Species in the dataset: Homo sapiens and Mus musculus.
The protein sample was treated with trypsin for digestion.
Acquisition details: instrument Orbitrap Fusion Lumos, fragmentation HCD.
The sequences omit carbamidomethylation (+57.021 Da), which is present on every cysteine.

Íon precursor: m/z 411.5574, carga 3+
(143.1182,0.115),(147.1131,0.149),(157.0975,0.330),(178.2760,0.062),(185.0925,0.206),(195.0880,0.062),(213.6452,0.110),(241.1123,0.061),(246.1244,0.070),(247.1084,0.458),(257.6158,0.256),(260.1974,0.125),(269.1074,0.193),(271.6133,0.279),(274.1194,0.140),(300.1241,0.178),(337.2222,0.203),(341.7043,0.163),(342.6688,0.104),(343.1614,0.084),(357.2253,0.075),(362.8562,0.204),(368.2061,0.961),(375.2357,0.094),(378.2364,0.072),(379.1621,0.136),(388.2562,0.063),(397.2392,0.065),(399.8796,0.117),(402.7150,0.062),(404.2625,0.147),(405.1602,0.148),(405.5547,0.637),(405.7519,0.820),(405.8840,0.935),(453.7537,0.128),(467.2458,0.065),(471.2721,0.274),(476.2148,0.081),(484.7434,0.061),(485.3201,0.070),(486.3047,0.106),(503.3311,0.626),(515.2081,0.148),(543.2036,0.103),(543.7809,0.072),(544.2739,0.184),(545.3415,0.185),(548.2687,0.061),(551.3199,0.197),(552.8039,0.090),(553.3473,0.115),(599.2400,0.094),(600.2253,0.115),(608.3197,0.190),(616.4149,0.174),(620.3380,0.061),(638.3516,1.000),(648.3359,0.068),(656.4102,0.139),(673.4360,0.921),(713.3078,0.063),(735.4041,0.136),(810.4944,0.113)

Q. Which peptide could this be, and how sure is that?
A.
  QYMHGIVRTK (99%)

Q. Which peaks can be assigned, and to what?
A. [(147.1131, "y1"), (404.2625, "y3"), (503.3311, "y4"), (616.4149, "y5"), (673.4360, "y6"), (337.2222, "y6++"), (810.4944, "y7"), (405.7519, "y7++"), (471.2721, "y8++"), (552.8039, "y9++"), (543.7809, "b9++"), (485.3201, "y4-H2O"), (486.3047, "y4-NH3"), (656.4102, "y6-NH3"), (397.2392, "y7-NH3++"), (274.1194, "b2-H2O"), (405.1602, "b3-H2O"), (543.2036, "b4-NH3"), (271.6133, "b4-H2O++"), (599.2400, "b5-H2O"), (600.2253, "b5-NH3"), (300.1241, "b5-H2O++"), (713.3078, "b6-NH3"), (484.7434, "b8-NH3++"), (405.5547, "precursor-H2O+++"), (405.8840, "precursor-NH3+++"), (195.0880, "internal-HG"), (241.1123, "internal-MH-CO"), (269.1074, "internal-MH"), (357.2253, "internal-VRT")]
Probably co-isolated: SPSYQIK, 2+, precursor 411.72. Ions: b2 185.0925, y2 260.1974, y3 388.2562, y4 551.3199, y5 638.3516, y6 735.4041